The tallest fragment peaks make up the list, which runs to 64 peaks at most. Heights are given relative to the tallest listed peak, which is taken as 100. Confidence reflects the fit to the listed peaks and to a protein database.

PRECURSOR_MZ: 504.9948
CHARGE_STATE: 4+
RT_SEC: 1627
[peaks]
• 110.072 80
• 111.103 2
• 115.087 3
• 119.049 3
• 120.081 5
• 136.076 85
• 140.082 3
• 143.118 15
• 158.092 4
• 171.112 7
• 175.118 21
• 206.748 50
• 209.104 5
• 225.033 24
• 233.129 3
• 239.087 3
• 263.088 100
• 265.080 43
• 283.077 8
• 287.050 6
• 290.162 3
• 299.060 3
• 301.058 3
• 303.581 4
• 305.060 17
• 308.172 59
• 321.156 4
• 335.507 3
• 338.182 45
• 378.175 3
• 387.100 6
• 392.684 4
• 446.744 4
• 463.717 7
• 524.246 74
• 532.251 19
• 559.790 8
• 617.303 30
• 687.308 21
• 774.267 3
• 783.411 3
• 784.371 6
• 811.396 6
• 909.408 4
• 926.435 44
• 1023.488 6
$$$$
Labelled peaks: immonium H (110.07), immonium F (120.08), immonium Y (136.08), a2 (143.12), y1-NH3 (158.09), b2 (171.11), y1 (175.12), int AH (209.10), b3-H2O (290.16), b3 (308.17), y2-NH3 (321.16), y2 (338.18), y6++ (392.68), b8++ (446.74), y4 (524.25), b10++ (559.79), b11++ (617.30), y5 (687.31)
Top candidate: VAHPPRFSPEDPYGEYR 99%
Error: +0.6 ppm; Bond coverage: 9 of 16; Protein: Ribosome biogenesis protein Nop10 (nop10, Q8U1R4); Location: 29-45; Organism: Pyrococcus furiosus; Neutral mass: 2015.950 Da

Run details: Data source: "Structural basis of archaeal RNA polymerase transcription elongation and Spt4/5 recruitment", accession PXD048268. The sample was sourced from Pyrococcus furiosus. The sample: strain: HisOnly; material: His-tag affinity eluate from cell lysate; genotype: plasmid expressing 6xHis-tag only; treatment: pulldown bait: His-tag only (control); time: 12 hours growth; medium: half-strength SME with yeast extract, peptone, pyruvate; setting: 95 °C, anaerobic. Protein cleavage by trypsin. Spectra were acquired on Q Exactive HF.